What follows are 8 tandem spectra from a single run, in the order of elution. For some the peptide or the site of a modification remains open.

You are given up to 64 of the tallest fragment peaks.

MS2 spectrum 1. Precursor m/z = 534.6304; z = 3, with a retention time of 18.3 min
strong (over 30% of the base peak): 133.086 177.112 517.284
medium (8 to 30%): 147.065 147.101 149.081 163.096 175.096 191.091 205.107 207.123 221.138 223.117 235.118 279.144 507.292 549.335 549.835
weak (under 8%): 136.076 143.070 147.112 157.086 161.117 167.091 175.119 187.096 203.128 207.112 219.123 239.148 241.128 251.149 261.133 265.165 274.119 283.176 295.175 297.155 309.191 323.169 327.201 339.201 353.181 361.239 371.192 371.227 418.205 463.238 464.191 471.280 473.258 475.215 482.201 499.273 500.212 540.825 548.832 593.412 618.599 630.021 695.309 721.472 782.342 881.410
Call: ILRPIQVSGGYGGER [0.90]
Elemental formula: C70H116N22O21; Explained intensity: 6%; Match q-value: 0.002; Neutral mass: 1600.869 Da; Order taken from the database: I1-I5, G9-Y11, G12-E14
Fragment matches:
ion	m/z
y1	175.119
y4	418.205
y7	695.309
y8	782.342
y9	881.410
b5	593.412
b6	721.472
b6 2+	361.239
imm(Y)	136.076

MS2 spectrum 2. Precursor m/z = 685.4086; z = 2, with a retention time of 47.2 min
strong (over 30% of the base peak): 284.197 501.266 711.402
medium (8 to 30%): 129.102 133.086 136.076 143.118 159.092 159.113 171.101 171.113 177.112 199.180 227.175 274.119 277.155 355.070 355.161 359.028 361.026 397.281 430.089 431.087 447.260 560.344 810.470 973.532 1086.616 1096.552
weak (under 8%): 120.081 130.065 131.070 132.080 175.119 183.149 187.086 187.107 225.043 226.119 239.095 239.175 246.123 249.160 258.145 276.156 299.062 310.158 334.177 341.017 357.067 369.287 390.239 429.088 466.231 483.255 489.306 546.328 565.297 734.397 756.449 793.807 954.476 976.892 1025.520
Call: AVIIYVPIPQQ(+0.98)K [0.95]
Elemental formula: C66H108N14O17; Explained intensity: 60%; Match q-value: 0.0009; Neutral mass: 1368.803 Da; Order taken from the database: A1-V2, P7-I8, P9-Q10, Q11-K12
Fragment matches:
ion	m/z
y2	276.156
y4	501.266
y6	711.402
y7	810.470
y8	973.532
y9	1086.616
b2	171.113
b3	284.197
b4	397.281
b5	560.344
y1-H2O	129.102
y2-H2O	258.145
y4-H2O	483.255
a2	143.118
a4	369.287
int(II-CO)	199.180
int(PQ)	226.119
int(II)	227.175
int(IY-CO)	249.160
int(IY)	277.155
int(PQQ(+0.98))	355.161
int(IIY)	390.239
int(VIIY)	489.306
int(PIPQQ(+0.98))	565.297
imm(Y)	136.076

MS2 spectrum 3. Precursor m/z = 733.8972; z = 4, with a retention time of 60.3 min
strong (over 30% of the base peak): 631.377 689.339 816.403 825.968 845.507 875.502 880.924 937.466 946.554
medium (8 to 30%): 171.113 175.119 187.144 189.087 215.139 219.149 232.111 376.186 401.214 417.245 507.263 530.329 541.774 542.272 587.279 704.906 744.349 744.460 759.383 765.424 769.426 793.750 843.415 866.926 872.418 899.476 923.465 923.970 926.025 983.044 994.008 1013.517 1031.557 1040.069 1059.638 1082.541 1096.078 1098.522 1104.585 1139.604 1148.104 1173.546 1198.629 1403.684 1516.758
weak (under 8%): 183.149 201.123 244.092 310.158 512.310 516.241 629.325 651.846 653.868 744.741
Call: unidentified
Neutral mass: 2931.560 Da

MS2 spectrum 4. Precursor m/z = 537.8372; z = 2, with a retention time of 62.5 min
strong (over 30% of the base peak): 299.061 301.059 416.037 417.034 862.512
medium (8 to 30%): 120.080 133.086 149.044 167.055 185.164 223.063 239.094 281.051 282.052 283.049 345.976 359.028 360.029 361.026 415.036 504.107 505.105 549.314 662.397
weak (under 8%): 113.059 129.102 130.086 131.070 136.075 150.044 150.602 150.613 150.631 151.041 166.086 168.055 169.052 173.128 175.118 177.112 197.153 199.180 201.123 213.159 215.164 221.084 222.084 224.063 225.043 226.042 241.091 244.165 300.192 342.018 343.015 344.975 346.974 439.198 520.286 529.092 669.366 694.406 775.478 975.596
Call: VISLLLNFR [0.85] or anything else [0.15]
Elemental formula: C51H87N13O12; Explained intensity: 17%; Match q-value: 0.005; Neutral mass: 1073.660 Da; Order taken from the database: L6-F8
Fragment matches:
ion	m/z
y1	175.118
y4	549.314
y5	662.397
y6	775.478
y7	862.512
y8	975.596
b2	213.159
b3	300.192
a2	185.164
imm(F)	120.080

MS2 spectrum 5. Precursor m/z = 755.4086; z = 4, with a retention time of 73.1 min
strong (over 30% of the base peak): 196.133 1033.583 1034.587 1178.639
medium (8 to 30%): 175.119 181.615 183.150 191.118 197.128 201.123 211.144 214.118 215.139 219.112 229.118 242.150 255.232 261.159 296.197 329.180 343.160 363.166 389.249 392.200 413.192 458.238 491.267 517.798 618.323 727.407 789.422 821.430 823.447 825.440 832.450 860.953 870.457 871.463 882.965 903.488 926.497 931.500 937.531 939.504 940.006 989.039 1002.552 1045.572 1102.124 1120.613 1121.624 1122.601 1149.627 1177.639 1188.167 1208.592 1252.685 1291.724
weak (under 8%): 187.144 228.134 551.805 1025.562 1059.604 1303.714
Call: (+57.02)-VGEATETALIVLAEKLNSFSVNKSGLDR [0.35] or anything else [0.65]
Neutral mass: 3017.605 Da
Fragment matches:
ion	m/z
y1	175.119
y7	789.422
y16 2+	882.965
y17 2+	939.504
y18 2+	989.039
y19 2+	1045.572
y20 2+	1102.124
y22 2+	1188.167
y23 2+	1252.685
b2	214.118
b3	343.160
y8-NH3	871.463
b18-H2O 2+	940.006

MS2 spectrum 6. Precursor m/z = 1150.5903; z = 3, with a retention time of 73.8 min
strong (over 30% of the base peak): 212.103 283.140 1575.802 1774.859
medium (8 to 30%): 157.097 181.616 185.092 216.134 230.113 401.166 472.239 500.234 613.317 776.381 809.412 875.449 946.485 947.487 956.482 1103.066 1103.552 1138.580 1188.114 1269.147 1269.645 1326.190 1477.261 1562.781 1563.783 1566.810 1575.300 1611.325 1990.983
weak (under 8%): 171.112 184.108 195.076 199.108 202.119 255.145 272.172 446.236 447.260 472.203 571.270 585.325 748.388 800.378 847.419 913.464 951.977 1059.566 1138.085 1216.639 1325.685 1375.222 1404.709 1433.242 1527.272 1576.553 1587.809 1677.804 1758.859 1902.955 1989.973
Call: (+57.02)-ATAPTSDVLYVALTSKPDGTSTLFFSYLSSPR [0.70] or anything else [0.30]
Neutral mass: 3448.749 Da
Fragment matches:
ion	m/z
y2	272.172
y4	446.236
y7	809.412
y8	956.482
y9	1103.552
y10	1216.639
y12	1404.709
y14	1562.781
y15	1677.804
y16	1774.859
y17	1902.955
y17 2+	951.977
y18	1989.973
y21 2+	1138.085
y23 2+	1269.147
y24 2+	1325.685
y25 2+	1375.222
y29 2+	1575.300
b2	230.113
b8	800.378
b9	913.464
y2-NH3	255.145
y29-NH3 2+	1566.810
b2-H2O	212.103
b3-H2O	283.140
a2	202.119
int(SP-CO)	157.097
int(VA)	171.112
int(SP)	185.092
int(PT)	199.108
int(SK)	216.134
int(PTSD)	401.166
int(LYVA)	447.260
int(PTSDV)	500.234
int(PTSDVL)	613.317
y21 2+ isotope	1138.580
y23 2+ isotope	1269.645
y14 isotope	1563.783

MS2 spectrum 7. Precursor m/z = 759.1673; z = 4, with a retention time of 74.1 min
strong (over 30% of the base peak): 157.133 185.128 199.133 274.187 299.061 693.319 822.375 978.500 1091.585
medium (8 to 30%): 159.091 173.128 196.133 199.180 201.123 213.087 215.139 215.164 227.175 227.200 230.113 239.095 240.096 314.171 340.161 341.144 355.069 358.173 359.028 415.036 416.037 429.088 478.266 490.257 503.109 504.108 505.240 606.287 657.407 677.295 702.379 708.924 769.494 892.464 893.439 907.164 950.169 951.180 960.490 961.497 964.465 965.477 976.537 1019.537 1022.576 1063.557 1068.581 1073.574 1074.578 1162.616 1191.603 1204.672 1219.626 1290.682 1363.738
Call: AIELSAQLAVKEYNVAIGVLKGFNDDVR picked at isotope +1 [0.90]
Elemental formula: C136H222N36O42; Explained intensity: 23%; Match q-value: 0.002; Neutral mass: 3032.640 Da (M+1 peak); Order taken from the database: A1-I2, L4-A9, V10-V15, A16-I17, L20-K21, G22-D26, V27-R28
Fragment matches:
ion	m/z
y2	274.187
y7	822.375
y9	1063.557
y10	1162.616
y11	1219.626
y13 2+	702.379
y19 2+	1068.581
y25 3+	907.164
y26 3+	950.169
b2	185.128
b3	314.171
b19-H2O 2+	976.537
a2	157.133

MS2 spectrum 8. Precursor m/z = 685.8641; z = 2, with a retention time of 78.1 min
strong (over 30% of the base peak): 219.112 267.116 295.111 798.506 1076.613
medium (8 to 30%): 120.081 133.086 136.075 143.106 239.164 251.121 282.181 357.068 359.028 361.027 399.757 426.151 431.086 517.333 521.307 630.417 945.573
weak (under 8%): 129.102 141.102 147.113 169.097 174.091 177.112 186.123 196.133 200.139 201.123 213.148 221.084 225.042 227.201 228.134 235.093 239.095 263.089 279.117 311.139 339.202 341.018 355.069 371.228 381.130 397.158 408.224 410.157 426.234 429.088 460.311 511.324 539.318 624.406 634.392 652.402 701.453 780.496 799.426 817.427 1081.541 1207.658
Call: YMMFPALGSLLK [0.99]
Elemental formula: C65H103N13O15S2; Explained intensity: 66%; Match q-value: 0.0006; Neutral mass: 1369.714 Da; Order taken from the database: S9-L11
Fragment matches:
ion	m/z
y1	147.113
y4	460.311
y5	517.333
y6	630.417
y7	701.453
y8	798.506
y8 2+	399.757
y9	945.573
y10	1076.613
y11	1207.658
b2	295.111
b3	426.151
y1-H2O	129.102
y8-H2O	780.496
a2	267.116
int(PA-CO)	141.102
int(PA)	169.097
int(SL)	201.123
int(MM-CO)	235.093
int(MF-CO)	251.121
int(MM)	263.089
int(MF)	279.117
int(PAL)	282.181
int(PALG)	339.202
int(LGSL)	371.228
int(MMF)	410.157
int(PALGS)	426.234
int(PALGSL)	539.318
imm(F)	120.081
imm(Y)	136.075

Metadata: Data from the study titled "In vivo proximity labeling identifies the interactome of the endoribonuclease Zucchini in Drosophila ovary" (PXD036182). The sample is from Drosophila melanogaster. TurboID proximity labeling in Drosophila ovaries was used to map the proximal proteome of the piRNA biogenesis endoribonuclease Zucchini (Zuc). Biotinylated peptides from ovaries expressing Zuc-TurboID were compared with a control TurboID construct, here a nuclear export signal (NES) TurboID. Sample details: material: ovary; extract: streptavidin-enriched biotinylated peptides. Digestion: trypsin. Spectra were recorded on Orbitrap Eclipse using HCD fragmentation.